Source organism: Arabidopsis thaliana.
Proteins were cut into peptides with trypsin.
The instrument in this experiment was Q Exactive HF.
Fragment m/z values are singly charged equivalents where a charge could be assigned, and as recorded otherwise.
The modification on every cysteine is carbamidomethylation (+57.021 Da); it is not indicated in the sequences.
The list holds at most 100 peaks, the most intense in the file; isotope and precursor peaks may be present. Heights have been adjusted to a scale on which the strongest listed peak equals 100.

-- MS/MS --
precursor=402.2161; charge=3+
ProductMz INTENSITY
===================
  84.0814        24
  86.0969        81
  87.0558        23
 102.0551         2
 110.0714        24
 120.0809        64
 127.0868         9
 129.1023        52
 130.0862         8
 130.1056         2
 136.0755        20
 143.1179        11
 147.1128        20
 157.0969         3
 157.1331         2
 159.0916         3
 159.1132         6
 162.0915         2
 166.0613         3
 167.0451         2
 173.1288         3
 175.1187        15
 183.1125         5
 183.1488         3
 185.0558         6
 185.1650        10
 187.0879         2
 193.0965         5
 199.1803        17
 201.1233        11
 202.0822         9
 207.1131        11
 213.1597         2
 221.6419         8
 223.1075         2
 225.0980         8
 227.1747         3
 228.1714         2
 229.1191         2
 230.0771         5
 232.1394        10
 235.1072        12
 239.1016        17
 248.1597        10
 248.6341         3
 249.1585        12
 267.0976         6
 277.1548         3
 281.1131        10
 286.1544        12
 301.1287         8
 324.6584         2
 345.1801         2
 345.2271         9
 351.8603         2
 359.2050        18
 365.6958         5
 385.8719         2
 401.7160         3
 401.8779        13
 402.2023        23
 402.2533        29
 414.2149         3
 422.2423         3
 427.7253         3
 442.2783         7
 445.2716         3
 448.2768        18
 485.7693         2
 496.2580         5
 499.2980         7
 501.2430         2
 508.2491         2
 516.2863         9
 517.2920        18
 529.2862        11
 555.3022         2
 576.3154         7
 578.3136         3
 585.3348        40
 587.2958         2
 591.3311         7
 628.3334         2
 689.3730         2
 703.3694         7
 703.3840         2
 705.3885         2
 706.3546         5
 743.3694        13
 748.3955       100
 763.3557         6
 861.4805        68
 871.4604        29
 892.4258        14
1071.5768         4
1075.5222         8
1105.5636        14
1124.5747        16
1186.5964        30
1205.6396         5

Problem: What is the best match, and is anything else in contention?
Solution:
* FSVKDEGPIGR: 99%

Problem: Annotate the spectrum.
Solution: [(84.0814, "K-NH3 immonium"), (86.0969, "L/I immonium"), (102.0551, "E immonium"), (120.0809, "F immonium"), (175.1187, "y1"), (207.1131, "a2"), (221.6419, "y4 2+"), (232.1394, "y2"), (235.1072, "b2"), (345.2271, "y3"), (427.7253, "y8-NH3 2+"), (442.2783, "y4"), (485.7693, "y9 2+"), (499.2980, "y5"), (529.2862, "y10 2+"), (628.3334, "y6"), (743.3694, "y7"), (763.3557, "b7"), (871.4604, "y8")]

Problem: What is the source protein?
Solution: Aha1 domain-containing protein (MEC18.18, Q9LHL7), residues 128 to 138; it is shared, with other genes numbering 2.